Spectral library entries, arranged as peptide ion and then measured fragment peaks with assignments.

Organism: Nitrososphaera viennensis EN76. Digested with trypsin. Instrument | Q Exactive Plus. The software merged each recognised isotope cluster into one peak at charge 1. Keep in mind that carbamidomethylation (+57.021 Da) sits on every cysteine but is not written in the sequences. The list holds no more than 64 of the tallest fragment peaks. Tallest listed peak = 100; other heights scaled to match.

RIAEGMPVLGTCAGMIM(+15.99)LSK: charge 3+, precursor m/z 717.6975
-----
169.134   30 = internal-PV-CO
171.113   5 = internal-LG
197.128   9 = internal-PV
210.087   5
218.166   4
223.449   11
234.145   8 = y2
242.150   5
279.134   8
299.171   7
347.229   10 = y3
374.137   4
378.197   8 = b7++
527.208   5
527.291   21 = b5
548.126   4
553.435   4
607.347   5 = y5
630.343   11 = a6
644.396   7
658.336   100 = b6
731.410   10 = y7-CH4SO
795.416   18 = y7
826.463   22 = a8
854.454   98 = b8
866.446   15 = y8
940.547   8
967.530   15 = b9
968.548   7
1023.484   6
1026.481   11 = y9
1184.557   12 = y11
1193.580   6
1578.130   5
-----
How sure: highly likely
Close rivals: RIAEGMPVLGTCAGM(+15.99)IMLSK (less likely)